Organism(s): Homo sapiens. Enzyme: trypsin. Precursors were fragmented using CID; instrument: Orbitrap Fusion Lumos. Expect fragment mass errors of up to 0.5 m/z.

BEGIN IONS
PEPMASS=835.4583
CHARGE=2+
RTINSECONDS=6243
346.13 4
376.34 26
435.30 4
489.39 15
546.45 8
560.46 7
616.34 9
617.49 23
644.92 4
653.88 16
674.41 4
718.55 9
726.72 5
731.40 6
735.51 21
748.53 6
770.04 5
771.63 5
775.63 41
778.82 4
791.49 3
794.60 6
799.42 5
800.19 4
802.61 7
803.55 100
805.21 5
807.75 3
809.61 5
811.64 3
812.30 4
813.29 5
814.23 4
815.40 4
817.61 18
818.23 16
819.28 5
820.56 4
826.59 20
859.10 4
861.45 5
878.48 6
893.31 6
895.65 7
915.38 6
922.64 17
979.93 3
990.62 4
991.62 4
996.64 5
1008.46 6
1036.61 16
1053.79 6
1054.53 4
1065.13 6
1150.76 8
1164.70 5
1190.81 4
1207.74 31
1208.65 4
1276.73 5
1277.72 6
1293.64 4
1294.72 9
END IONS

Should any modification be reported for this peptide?
Yes. Present: a TMT 6/10/11-plex tag on K14.

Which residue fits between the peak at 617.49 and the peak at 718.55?
It works out to 101.06, which fits threonine (T) (residue mass 101.05).

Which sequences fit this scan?
1) LSYVGNNFGTGALK[+229.1629] | high

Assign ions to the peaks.
mz,ion
775.63,y6+
1207.74,y10+
376.34,y1+
617.49,y4+
735.51,y12++
826.59,precursor-H2O++
922.64,y7+
1036.61,y8+
653.88,y11++
489.39,y2+
718.55,y5+
1294.72,b13+
616.34,b6-H2O+
1150.76,y9+
895.65,b8+
560.46,y3+
731.40,b7-NH3+
1277.72,b13-NH3+
878.48,b8-NH3+
748.53,b7+
1276.73,b13-H2O+
435.30,a4+
1208.65,y10+ 13C

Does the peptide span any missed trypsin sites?
The peptide contains none.

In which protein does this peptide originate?
DNA-directed RNA polymerase I subunit RPA49 (POLR1E, Q9GZS1), residues 67 to 80.

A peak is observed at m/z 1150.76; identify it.
Assignment for m/z 1150.76: y9+, i.e. the last 9 residues (NNFGTGALK), charge 1+.

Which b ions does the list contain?
b7, b8 and b13.